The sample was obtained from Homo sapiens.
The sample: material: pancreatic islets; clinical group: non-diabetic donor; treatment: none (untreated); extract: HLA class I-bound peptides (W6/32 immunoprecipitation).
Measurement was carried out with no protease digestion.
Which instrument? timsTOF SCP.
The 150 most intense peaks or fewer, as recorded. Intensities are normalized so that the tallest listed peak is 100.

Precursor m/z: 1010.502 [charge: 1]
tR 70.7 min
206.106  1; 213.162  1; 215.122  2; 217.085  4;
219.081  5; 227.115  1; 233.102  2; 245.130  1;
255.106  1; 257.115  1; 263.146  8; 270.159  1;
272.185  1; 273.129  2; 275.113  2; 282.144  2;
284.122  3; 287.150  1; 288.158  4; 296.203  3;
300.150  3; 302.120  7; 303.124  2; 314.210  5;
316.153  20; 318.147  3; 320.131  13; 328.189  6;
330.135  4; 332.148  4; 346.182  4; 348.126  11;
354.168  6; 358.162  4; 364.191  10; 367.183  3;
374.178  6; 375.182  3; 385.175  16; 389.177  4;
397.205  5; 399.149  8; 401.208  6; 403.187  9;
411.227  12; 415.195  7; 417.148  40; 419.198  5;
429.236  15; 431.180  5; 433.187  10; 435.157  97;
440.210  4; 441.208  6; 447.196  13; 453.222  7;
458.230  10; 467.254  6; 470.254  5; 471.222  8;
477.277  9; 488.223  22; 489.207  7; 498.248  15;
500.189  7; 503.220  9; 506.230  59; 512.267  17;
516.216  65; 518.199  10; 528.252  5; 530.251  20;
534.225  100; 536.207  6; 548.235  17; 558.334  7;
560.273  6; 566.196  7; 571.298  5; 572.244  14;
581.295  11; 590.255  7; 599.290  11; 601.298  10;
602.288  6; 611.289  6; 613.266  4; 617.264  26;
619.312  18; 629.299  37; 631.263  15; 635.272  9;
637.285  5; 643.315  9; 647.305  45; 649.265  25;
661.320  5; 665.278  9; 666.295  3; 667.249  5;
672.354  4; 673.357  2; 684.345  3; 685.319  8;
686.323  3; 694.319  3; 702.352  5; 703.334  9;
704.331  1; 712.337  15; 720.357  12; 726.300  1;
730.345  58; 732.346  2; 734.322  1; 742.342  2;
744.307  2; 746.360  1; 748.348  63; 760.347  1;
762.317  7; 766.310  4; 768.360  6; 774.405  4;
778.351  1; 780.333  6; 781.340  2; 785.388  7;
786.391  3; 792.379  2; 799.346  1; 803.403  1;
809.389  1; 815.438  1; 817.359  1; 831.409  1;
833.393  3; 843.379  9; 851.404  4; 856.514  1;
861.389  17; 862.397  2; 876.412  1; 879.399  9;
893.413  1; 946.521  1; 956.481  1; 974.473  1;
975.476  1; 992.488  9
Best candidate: SMTDVLTML (almost certain)
Formula: C42H75N9O15S2
Bond coverage: 7 of 8
Source protein: Sickle tail protein homolog (KIAA1217, Q5T5P2)
Residues the ladder does not order: S1-M2
Ion assignments:
mz,ion
213.162,int VL
217.085,int TD
219.081,b2
245.130,y2-H2O
263.146,y2
296.203,int VLT-H2O
314.210,int VLT
316.153,int TDV
320.131,b3
328.189,int DVL
346.182,y3-H2O
348.126,int MTD
364.191,y3
417.148,b4-H2O
429.236,int TDVL
435.157,b4
447.196,int MTDV
477.277,y4
506.230,a5
516.216,b5-H2O
534.225,b5
558.334,y5-H2O
619.312,a6
629.299,b6-H2O
647.305,b6
730.345,b7-H2O
774.405,y7-H2O
851.404,a8
861.389,b8-H2O
862.397,b8-H2O iso1
879.399,b8
992.488,parent-H2O